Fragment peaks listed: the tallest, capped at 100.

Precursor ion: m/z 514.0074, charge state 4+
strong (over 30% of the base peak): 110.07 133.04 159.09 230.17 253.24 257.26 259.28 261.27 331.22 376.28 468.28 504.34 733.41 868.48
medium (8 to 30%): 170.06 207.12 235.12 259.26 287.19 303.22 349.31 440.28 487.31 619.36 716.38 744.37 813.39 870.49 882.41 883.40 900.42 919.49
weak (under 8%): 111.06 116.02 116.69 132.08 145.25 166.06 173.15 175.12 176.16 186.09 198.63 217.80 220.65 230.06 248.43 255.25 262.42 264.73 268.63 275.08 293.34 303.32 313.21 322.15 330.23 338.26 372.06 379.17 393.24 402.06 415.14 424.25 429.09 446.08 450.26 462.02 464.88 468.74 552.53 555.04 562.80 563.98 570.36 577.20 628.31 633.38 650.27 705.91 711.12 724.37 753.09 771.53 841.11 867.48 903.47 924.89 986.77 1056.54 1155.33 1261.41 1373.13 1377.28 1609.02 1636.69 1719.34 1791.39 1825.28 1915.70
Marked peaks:
y1+ +K[TMT6plex] 376.28
y2+ +Q 504.34
y3+ +D 619.36
y4+ +N 733.41
y5+ +W 919.49
y6+ +H 1056.54
b1+ +[TMT6plex]-T 331.22
b2+ +H 468.28
b3+ +C[Carbamidomethyl] 628.31
b5+ +NA 813.39
b6+ +S 900.42
y2-NH3+ 487.31
y4-NH3+ 716.38
b2-H2O+ 450.26
b6-H2O+ 882.41
b6-NH3+ 883.40
a1+ 303.22
a2+ 440.28
int(SPH) 322.15
int(PHWND) 650.27
Imm-H 110.07
Imm-C(cam) 133.04
Imm-W 159.09
cleaved tag 230.17
Best candidate: [TMT6plex]-THC[Carbamidomethyl]NASPHWNDQK[TMT6plex] (prob. 99%)
Elemental formula: C82[13C]8H135N25[15N]2O26S; Calculated monoisotopic mass: 2052.0001 Da; Error: +0.2 ppm; Cleavages seen: 11 of 12; Protein: Golgi apparatus protein 1 (MGAL_10B091160, A0A8B6HJY5); Measured neutral mass: 2052.000 Da

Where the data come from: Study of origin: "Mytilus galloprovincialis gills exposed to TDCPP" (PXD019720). The sample was obtained from Mytilus galloprovincialis. Sample conditions: run type: fraction series; material: gills; mixed conditions: control, solvent control (acetone) and TDCPP 10 µg/L at 7 and 28 days; extract: high pH reversed-phase peptide fraction; fraction: fraction 6. Proteins were digested with trypsin. Mass spectrometer: LTQ Orbitrap Elite.